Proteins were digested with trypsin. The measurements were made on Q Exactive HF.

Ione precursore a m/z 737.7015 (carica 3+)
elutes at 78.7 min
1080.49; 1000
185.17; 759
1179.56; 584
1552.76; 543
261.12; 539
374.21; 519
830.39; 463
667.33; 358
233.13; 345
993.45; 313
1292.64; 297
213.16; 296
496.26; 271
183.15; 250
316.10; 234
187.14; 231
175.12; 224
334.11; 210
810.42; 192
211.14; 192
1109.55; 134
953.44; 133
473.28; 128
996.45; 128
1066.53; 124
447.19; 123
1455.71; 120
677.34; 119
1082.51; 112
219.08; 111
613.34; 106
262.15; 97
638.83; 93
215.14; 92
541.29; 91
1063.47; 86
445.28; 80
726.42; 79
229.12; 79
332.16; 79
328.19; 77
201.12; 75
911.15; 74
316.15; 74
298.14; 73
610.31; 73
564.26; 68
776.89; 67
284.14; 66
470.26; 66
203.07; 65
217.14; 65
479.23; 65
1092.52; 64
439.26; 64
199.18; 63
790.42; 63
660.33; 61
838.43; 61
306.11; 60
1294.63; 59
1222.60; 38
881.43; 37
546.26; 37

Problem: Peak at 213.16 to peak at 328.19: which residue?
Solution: The gap equals 115.03 and corresponds to aspartate (D), which has a residue mass of 115.03.

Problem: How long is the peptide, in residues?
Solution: A total of 19 residues.

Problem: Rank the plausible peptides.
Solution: {"VLDSMLPYLVSYYGNPHSR": "99%"}

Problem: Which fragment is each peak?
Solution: 175.12: y1 | 183.15: internal LP-28 | 185.17: a2 | 201.12: internal LD-28 | 203.07: internal DS | 211.14: internal LP | 213.16: b2 | 219.08: internal SM | 229.12: internal LD | 233.13: internal PY-28 | 261.12: internal PY | 262.15: y2 | 298.14: internal LDS-18 | 316.10: internal DSM-18 | 316.15: internal LDS | 328.19: b3 | 332.16: internal SML | 334.11: internal DSM | 374.21: internal LPY | 447.19: internal LDSM | 473.28: internal PYLV | 479.23: y4-17 | 496.26: y4 | 546.26: b5 | 610.31: y5 | 667.33: y6 | 776.89: y13^2 | 830.39: y7 | 993.45: y8 | 1063.47: y9-17 | 1080.49: y9 | 1179.56: y10 | 1292.64: y11 | 1455.71: y12 | 1552.76: y13

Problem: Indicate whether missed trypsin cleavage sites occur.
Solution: No missed sites.

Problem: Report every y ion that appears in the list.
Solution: y1, y2, y4, y5, y6, y7, y8, y9, y10, y11, y12 and y13.

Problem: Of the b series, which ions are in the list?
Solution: b2, b3 and b5.